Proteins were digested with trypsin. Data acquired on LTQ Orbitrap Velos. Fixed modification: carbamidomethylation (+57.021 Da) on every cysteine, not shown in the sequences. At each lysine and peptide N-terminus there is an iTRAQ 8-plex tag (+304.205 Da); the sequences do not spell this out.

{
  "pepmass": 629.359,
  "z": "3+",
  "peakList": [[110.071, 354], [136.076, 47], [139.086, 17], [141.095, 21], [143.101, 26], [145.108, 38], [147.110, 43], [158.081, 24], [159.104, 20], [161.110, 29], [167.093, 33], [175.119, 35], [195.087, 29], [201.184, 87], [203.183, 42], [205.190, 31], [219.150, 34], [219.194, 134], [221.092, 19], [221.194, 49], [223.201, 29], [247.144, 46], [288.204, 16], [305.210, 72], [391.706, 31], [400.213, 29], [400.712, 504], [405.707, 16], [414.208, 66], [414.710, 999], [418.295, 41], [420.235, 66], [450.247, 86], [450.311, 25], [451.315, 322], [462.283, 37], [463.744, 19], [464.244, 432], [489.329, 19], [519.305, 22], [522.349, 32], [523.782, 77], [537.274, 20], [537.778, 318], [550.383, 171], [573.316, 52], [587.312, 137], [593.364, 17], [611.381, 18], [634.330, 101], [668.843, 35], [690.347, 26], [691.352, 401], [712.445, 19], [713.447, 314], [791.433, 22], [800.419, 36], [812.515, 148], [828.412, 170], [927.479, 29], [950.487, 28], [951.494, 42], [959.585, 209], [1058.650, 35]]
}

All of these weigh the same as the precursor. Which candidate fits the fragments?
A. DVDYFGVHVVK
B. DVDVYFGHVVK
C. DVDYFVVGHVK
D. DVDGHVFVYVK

DVDGHVFVYVK, option D. Counting the matched b and y ions gives 6 for A, 6 for B, 6 for C and 17 for D.

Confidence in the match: very strong
Labelled peaks: 110.071: imm(H), 136.076: imm(Y), 167.093: int. GH-CO, 195.087: int. GH, 219.150: int. VF-CO, 247.144: int. VF, 305.210: whole tag, 405.707: b5-H2O^2, 414.710: b5^2, 420.235: b1, 451.315: y1, 464.244: b6^2, 519.305: b2, 537.778: b7^2, 550.383: y2, 587.312: b8^2, 634.330: b3, 668.843: b9^2, 691.352: b4, 713.447: y3, 800.419: a5, 812.515: y4, 828.412: b5, 927.479: b6, 959.585: y5, 1058.650: y6